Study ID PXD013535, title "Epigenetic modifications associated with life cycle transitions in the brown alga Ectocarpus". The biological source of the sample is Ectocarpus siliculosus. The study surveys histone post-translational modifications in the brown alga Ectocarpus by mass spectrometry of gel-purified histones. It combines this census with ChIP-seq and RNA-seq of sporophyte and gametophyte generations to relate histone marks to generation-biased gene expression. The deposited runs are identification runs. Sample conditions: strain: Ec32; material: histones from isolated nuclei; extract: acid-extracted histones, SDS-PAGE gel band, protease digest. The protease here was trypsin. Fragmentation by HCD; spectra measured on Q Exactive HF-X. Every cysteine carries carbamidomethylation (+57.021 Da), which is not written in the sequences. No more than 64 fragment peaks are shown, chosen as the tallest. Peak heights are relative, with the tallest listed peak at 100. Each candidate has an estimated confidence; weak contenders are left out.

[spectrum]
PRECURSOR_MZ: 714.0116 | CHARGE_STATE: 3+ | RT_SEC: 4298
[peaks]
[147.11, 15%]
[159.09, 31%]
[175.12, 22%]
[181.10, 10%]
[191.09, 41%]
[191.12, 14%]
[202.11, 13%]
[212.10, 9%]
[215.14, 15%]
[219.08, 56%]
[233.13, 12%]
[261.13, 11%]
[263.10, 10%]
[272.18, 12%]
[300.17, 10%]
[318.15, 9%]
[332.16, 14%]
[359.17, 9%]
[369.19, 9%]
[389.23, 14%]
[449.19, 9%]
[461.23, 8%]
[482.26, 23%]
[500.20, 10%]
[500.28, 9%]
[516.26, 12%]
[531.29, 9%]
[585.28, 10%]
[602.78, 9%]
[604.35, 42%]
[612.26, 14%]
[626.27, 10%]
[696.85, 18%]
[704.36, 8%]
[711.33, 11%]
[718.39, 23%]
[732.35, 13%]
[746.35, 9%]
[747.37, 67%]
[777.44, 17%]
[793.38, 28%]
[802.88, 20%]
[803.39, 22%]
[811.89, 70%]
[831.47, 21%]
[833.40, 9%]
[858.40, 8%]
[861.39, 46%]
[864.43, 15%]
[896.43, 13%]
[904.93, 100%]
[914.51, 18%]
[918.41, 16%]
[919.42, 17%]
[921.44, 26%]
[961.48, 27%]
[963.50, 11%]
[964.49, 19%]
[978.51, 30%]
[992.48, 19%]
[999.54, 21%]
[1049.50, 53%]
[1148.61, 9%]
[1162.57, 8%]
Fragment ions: 904.93: y15++; 811.89: y14++; 747.37: y13++; 219.08: b2; 191.09: a2; 159.09: immonium W; 961.48: y16++; 482.26: y8++; 175.12: y1; 803.39: y14-NH3++; 802.88: y14-H2O++; 696.85: y12++; 777.44: y6; 389.23: y6++; 332.16: b3; 896.43: y15-NH3++; 272.18: int. IW-CO; 963.50: y8; 300.17: int. IW
Candidate: SMIWETSNLDADEGIRFR
Confidence: 0.90
Modifications: none
Elemental formula: C92H142N26O31S
Monoisotopic mass: 2139.0055 Da
Matched intensity: 45%
Backbone bonds with an ion: 8 of 17
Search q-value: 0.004
From protein: Citrate synthase (Esi_0292_0040, D8LKC6)
Residues: 73-90
Residues whose order the peaks leave open: S1-M2, S7-D10, A11-D12, E13-F17